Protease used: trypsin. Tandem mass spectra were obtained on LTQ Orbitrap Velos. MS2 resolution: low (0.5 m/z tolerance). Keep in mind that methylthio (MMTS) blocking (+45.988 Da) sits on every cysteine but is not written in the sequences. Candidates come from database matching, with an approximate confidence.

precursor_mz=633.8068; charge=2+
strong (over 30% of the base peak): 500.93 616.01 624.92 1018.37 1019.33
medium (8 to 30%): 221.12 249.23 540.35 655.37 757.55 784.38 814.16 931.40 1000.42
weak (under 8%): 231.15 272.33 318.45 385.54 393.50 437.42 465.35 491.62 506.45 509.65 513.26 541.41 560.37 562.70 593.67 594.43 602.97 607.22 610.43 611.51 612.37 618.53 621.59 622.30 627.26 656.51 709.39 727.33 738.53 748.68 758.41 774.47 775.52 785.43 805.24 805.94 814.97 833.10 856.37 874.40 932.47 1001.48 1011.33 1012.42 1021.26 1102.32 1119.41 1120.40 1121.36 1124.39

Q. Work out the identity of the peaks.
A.
221.12 → a2
231.15 → b2-H2O
249.23 → b2
500.93 → y8-H2O(2+)
540.35 → y4
541.41 → y4+i
560.37 → y9(2+)
612.37 → b5
624.92 → p-H2O(2+)
655.37 → y5
656.51 → y5+i
727.33 → b6
784.38 → y6
785.43 → y6+i
856.37 → b7-H2O
874.40 → b7
931.40 → y7
932.47 → y7+i
1000.42 → y8-H2O
1018.37 → y8
1019.33 → y8+i
1021.26 → b8
1119.41 → y9
1120.40 → b9
1121.36 → b9+i

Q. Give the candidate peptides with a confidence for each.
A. FTSFEDFFVK
Assignment confidence: 99%

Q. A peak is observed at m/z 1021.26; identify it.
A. Peak m/z 1021.26 -> b8: the first 8 residues (FTSFEDFF), charge 1+.

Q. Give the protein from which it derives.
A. Apolipophorins (BEMITA_LOCUS5570, A0A9P0F084), residues 1943 to 1952; it is shared, with other genes numbering 1.

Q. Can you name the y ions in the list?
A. y4, y5, y6, y7, y8 and y9.